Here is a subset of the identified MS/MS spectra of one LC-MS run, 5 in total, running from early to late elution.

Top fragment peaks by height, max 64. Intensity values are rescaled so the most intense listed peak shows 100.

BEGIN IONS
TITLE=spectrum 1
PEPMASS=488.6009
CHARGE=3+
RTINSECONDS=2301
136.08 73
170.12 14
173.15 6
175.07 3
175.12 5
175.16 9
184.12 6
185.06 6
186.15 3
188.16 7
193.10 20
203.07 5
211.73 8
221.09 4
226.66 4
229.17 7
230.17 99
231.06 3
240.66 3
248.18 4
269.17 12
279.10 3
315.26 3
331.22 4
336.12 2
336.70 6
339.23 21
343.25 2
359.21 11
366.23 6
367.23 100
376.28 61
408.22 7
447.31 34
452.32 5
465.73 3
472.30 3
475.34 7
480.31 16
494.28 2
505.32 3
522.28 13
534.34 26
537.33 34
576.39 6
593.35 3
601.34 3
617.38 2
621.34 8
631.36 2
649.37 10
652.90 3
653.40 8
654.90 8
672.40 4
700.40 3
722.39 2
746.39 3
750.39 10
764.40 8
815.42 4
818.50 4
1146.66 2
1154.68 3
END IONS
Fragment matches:
136.08	immonium Y
175.07	internal-DS-CO
184.12	b(1)++
185.06	internal-DS-H2O
193.10	internal-GY-CO
203.07	internal-DS
221.09	internal-GY
230.17	intact tag
231.06	internal-DD
240.66	b(2)++
269.17	b(3)++
279.10	internal-YD
336.12	internal-GYD
339.23	a(1)
367.23	b(1)
376.28	y(1)
408.22	b(5)++
447.31	y(2)
452.32	a(2)
465.73	b(6)++
480.31	b(2)
534.34	y(3)
537.33	b(3)
631.36	y(4)-H2O
649.37	y(4)
672.40	a(4)
700.40	b(4)
746.39	y(5)-H2O
764.40	y(5)
815.42	b(5)
Best hit: (tmt)-HIGYDDSAK(tmt) (99%)

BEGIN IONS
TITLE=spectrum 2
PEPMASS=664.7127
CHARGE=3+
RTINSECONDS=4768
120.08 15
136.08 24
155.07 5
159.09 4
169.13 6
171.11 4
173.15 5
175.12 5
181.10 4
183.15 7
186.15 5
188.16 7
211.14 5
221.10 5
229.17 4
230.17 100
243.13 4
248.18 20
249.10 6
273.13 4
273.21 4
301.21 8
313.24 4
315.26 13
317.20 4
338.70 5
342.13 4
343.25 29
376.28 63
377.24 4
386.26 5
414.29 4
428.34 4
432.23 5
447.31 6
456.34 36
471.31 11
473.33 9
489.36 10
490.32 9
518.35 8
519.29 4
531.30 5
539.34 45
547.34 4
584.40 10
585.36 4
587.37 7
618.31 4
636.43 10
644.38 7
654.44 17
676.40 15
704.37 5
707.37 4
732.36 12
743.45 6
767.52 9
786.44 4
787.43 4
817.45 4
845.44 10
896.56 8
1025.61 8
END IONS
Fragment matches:
136.08	immonium Y
183.15	internal-IP-CO
211.14	internal-IP
230.17	intact tag
243.13	internal-LE
315.26	a(1)
338.70	y(3)++
343.25	b(1)
376.28	y(1)
428.34	a(2)
456.34	b(2)
539.34	y(2)
636.43	b(4)-H2O
654.44	b(4)
676.40	y(3)
767.52	b(5)
786.44	y(4)-H2O
787.43	y(4)-NH3
896.56	b(6)
1025.61	b(7)
Best hit: (tmt)-IIPTLEEYQHYK(tmt) (99%)

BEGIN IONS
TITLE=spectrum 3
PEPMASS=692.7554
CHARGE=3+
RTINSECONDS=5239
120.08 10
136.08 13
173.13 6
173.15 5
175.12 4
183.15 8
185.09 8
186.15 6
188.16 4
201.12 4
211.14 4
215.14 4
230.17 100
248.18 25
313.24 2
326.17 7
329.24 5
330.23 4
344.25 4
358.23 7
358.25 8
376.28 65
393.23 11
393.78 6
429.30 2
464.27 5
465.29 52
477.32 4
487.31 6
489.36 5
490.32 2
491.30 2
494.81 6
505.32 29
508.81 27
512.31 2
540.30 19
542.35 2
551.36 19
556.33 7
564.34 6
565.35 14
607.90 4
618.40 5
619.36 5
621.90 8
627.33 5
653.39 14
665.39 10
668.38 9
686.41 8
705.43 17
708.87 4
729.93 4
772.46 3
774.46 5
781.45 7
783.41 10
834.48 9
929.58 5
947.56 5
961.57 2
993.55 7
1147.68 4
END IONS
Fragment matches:
173.13	internal-SL-CO
201.12	internal-SL
230.17	intact tag
330.23	a(1)
358.23	b(1)
358.25	b(2)++
376.28	y(1)
465.29	b(4)++
487.31	y(2)-H2O
505.32	y(2)
508.81	b(5)++
565.35	b(6)++
618.40	y(3)
621.90	b(7)++
686.41	b(8)++
705.43	y(4)
729.93	b(9)++
834.48	y(5)
929.58	b(4)
947.56	y(6)
1147.68	y(8)
Best hit: (tmt)-QK(tmt)VDSLLESLEK(tmt) (99%)

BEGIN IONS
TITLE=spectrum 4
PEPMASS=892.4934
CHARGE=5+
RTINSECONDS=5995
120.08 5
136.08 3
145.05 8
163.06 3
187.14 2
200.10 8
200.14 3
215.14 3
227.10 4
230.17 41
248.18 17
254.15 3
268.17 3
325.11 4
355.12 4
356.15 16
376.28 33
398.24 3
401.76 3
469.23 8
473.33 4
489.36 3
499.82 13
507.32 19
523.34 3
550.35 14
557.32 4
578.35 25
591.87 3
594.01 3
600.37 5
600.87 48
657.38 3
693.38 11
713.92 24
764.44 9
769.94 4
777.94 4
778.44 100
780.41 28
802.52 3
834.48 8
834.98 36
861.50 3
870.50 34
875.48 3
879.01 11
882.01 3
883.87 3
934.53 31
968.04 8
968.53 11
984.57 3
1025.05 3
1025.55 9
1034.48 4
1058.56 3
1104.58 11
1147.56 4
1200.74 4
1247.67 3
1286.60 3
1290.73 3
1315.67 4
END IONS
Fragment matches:
187.14	internal-TI-CO
200.10	internal-AQ
215.14	internal-TI
227.10	internal-PE
230.17	intact tag
356.15	internal-PEE
376.28	y(1)
398.24	internal-IGNI
401.76	b(3)++
469.23	internal-PEEI
499.82	b(5)++
507.32	y(2)
550.35	b(6)++
578.35	y(3)
591.87	b(7)-H2O++
600.87	b(7)++
693.38	y(4)
713.92	b(9)++
778.44	b(10)++
780.41	y(5)
802.52	b(3)
834.98	b(11)++
861.50	b(12)-H2O++
870.50	b(12)++
875.48	y(6)-H2O
882.01	y(12)++
934.53	b(13)++
968.04	y(14)++
968.53	y(24)+++
1025.05	y(15)++
1200.74	b(7)
1290.73	y(10)
Best hit: (tmt)-QSK(tmt)PVTTPEEIAQVATISANGDK(tmt)DIGNIISDAMK(tmt) (99%)

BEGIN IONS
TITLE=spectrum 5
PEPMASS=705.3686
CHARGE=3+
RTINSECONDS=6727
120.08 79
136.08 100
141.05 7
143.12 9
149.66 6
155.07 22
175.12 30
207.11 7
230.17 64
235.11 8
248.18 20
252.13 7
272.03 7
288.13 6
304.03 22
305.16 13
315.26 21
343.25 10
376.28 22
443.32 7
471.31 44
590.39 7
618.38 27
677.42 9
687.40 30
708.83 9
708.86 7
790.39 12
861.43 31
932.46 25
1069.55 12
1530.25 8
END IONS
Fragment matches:
120.08	immonium F
136.08	immonium Y
175.12	y(1)
207.11	internal-FS-CO
230.17	intact tag
235.11	internal-FS
305.16	y(2)-NH3
315.26	a(1)
343.25	b(1)
443.32	a(3)
471.31	b(3)
590.39	a(4)
618.38	b(4)
687.40	b(5)-H2O
790.39	y(6)
861.43	y(7)
932.46	y(8)
1069.55	b(9)
Best hit: (tmt)-IGAFSYGSGLAASFFSFR (90%)

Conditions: Species of origin: Mus musculus. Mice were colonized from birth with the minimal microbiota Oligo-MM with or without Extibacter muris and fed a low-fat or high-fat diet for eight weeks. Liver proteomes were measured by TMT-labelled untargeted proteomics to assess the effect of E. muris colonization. Conditions of this sample: material: liver. The enzyme used for digestion was trypsin. The mass spectrometer was Q Exactive HF.